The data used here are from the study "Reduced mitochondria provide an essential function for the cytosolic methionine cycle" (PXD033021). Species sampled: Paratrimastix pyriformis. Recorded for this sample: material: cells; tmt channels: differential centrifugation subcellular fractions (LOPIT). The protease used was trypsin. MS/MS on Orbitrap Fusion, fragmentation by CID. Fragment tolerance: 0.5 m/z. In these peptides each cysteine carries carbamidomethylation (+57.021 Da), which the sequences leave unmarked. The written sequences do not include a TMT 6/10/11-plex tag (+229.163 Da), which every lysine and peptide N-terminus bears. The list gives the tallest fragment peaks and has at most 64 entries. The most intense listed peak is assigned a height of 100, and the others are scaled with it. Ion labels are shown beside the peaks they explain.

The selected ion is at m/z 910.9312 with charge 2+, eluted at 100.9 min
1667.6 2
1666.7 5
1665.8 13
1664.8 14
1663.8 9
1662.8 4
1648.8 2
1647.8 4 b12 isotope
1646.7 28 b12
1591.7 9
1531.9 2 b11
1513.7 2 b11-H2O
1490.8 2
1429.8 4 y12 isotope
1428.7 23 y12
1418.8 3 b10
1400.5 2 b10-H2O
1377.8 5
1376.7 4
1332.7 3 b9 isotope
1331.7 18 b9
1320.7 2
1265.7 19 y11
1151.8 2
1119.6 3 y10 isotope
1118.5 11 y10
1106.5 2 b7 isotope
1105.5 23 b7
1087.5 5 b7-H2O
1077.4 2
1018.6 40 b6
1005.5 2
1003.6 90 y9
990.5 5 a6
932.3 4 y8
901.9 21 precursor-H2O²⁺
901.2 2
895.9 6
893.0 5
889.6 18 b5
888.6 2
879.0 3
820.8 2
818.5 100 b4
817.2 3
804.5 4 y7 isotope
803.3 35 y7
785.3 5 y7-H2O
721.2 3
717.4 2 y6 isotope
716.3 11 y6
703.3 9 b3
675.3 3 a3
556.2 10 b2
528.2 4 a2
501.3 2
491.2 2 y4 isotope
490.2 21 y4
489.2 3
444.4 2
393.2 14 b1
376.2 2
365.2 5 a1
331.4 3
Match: YYFDAESPESIDR [99%]
PTMs: only the fixed ones; Chemical formula: C79[13C]4H118N17[15N]O28; Backbone bonds with an ion: 11 of 12; From protein: Non-specific serine/threonine protein kinase (PAPYR_10880, A0ABQ8UAS8); Residues: 111-123; Species: Paratrimastix pyriformis; Observed mass: 1819.848 Da; Residues whose order the peaks leave open: P8-E9